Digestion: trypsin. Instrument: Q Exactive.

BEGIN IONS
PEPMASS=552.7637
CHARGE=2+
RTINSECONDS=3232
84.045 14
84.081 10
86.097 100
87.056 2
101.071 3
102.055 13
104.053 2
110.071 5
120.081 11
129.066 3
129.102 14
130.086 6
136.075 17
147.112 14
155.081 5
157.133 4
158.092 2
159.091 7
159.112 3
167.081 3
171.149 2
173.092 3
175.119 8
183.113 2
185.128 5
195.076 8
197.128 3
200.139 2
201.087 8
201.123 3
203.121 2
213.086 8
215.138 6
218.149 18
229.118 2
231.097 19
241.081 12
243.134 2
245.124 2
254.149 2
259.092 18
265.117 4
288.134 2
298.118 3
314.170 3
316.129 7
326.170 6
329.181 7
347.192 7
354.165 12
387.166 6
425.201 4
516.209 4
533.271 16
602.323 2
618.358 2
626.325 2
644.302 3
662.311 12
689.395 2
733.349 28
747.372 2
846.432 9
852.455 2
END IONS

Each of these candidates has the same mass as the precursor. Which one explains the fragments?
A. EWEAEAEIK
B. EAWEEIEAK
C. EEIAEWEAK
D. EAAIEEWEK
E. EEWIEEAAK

EEIAEWEAK, option C. The b and y ion matches total 3 for A, 6 for B, 8 for C, 2 for D and 4 for E.

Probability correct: 99%
Peak annotations: 84.045 is imm(E-18); 84.081 is imm(K-17); 86.097 is imm(L/I); 102.055 is a_1; 129.102 is y_1-18; 130.086 is y_1-17; 147.112 is y_1; 157.133 is int(IA-28); 159.091 is imm(W); 173.092 is int(AE-28); 185.128 is int(IA); 200.139 is y_2-18; 201.087 is int(AE); 201.123 is y_2-17; 215.138 is int(EI-28); 218.149 is y_2; 231.097 is a_2; 241.081 is b_2-18; 243.134 is int(EI); 259.092 is b_2; 288.134 is int(EW-28); 298.118 is int(EW-18); 314.170 is int(EIA); 316.129 is int(EW); 329.181 is y_3-18; 347.192 is y_3; 354.165 is b_3-18; 387.166 is int(AEW); 425.201 is b_4-18; 516.209 is int(AEWE); 533.271 is y_4; 644.302 is y_5-18; 662.311 is y_5; 733.349 is y_6; 846.432 is y_7